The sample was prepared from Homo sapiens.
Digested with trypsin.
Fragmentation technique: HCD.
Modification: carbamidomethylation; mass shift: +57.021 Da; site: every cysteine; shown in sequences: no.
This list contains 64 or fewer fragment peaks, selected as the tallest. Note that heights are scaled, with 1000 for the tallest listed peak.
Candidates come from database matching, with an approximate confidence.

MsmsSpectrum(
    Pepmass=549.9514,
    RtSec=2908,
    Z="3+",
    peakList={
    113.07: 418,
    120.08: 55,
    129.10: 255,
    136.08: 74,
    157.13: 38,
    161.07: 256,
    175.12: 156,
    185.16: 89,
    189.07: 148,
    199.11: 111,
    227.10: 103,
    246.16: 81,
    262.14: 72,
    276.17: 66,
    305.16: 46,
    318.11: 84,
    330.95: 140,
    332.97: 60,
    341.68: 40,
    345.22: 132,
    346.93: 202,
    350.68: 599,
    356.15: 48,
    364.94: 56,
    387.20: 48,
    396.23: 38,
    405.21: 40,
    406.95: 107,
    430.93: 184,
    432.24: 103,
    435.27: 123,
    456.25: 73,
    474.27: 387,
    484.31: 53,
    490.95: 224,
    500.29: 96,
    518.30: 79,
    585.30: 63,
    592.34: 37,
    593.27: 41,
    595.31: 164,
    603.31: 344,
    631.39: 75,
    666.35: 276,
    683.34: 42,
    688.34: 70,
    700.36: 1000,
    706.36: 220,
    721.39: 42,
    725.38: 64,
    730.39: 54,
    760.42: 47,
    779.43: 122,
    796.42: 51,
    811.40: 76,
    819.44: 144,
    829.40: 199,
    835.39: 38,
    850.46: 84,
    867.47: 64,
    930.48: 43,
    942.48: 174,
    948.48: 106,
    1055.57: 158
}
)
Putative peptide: GMEFKLIEPEEVAR [almost certain]
Mods: none; Elemental formula: C73H118N18O23S; Calculated monoisotopic mass: 1646.8338 Da; Explained intensity: 61%; Neutral mass: 1646.832 Da; Order not shown by the fragments: G1-M2
Identified fragments: 175.12: y1, 246.16: y2, 345.22: y3, 474.27: y4, 603.31: y5, 700.36: y6, 350.68: y6++, 829.40: y7, 942.48: y8, 1055.57: y9, 592.34: y10++, 730.39: y12++, 189.07: b2, 318.11: b3, 593.27: b5, 706.36: b6, 819.44: b7, 948.48: b8, 585.30: y5-H2O, 683.34: y6-NH3, 341.68: y6-H2O++, 811.40: y7-H2O, 721.39: y12-H2O++, 688.34: b6-H2O, 930.48: b8-H2O, 161.07: a2, 199.11: internal EP-CO, 227.10: internal EP, 276.17: internal FK, 356.15: internal EPE, 387.20: internal EFK-H2O, 405.21: internal EFK, 484.31: internal KLIE, 518.30: internal EFKL, 120.08: immonium F